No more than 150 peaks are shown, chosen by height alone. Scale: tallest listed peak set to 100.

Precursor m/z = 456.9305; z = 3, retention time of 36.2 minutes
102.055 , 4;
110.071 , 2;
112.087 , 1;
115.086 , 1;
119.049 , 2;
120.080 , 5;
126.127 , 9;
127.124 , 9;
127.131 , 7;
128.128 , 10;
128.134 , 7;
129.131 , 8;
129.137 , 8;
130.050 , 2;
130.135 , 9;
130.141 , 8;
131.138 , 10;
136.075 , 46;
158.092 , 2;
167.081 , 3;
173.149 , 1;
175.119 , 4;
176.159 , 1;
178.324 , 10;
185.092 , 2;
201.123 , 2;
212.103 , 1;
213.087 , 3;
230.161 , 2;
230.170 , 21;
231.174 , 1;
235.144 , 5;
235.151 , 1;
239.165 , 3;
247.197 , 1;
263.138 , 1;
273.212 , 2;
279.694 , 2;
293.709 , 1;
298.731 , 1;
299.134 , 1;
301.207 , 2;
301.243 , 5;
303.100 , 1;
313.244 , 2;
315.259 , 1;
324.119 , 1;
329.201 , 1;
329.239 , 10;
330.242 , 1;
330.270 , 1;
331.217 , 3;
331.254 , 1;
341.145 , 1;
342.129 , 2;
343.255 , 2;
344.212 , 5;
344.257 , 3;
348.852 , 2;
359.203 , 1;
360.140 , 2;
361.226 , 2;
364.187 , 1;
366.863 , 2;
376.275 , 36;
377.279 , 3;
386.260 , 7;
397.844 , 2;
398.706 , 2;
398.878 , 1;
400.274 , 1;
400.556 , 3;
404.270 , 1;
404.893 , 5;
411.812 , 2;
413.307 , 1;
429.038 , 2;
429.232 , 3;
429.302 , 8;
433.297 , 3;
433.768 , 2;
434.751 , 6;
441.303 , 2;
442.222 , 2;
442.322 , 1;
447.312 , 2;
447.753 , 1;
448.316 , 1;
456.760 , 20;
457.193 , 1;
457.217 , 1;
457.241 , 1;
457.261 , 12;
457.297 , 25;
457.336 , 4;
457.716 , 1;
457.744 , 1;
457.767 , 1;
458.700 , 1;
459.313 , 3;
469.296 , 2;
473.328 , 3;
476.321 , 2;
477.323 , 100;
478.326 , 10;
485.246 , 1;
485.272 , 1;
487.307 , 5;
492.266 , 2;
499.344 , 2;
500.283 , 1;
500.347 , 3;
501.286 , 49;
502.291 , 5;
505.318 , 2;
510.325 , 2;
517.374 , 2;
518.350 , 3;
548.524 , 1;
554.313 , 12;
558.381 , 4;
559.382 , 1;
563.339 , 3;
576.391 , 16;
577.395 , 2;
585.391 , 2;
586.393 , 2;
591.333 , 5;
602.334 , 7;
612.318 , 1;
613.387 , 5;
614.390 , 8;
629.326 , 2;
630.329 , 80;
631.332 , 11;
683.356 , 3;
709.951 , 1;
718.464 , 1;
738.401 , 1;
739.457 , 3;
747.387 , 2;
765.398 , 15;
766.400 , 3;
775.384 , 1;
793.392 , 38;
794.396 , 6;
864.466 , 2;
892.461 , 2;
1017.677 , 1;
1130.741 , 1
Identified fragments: 376.275: y1 +K[TMT6plex] | 477.323: y2 +T | 239.165: y2++ | 576.391: y3 +V | 739.457: y4 +Y | 434.751: y5++ +E | 492.266: y6++ +N[Deamidated] | 329.239: b1 +[TMT6plex]-V | 386.260: b2 +G | 501.286: b3 +N[Deamidated] | 630.329: b4 +E | 793.392: b5 +Y | 892.461: b6 +V | 459.313: y2-H2O | 230.161: y2-H2O++ | 558.381: y3-H2O | 279.694: y3-H2O++ | 361.226: y4-H2O++ | 612.318: b4-H2O | 775.384: b5-H2O | 301.243: a1 | 602.334: a4 | 765.398: a5 | 864.466: a6 | 201.123: int(VT) | 235.144: int(YV-CO) | 263.138: int(YV) | 364.187: int(YVT) | 102.055: immonium E | 136.075: immonium Y | 230.170: cleaved tag | 126.127: reporter | 127.124: reporter | 127.131: reporter | 128.128: reporter | 128.134: reporter | 129.131: reporter | 129.137: reporter | 130.135: reporter | 130.141: reporter | 131.138: reporter | 231.174: cleaved tag 13C | 330.242: b1 13C | 377.279: y1 13C | 478.326: y2 13C | 502.291: b3 13C | 559.382: y3-H2O 13C | 577.395: y3 13C | 631.332: b4 13C | 766.400: a5 13C | 794.396: b5 13C
Best match: [TMT6plex]-VGN[Deamidated]EYVTK[TMT6plex]
Confidence: firm, 99%
Precursor mass error: -0.4 ppm | Cleavages seen: 7 of 7 | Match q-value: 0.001 | Observed mass: 1367.770 Da

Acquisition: Derived from Mus musculus. Sample details: strain: C57BL/6J; material: quadriceps muscle; extract: TiO2 phosphopeptide enrichment (acetyl-lysine flow-through); sex: female; mixed groups: young, aged, aged + Corylin, pooled reference. Digestion was done with trypsin. The instrument used was Orbitrap Fusion Lumos.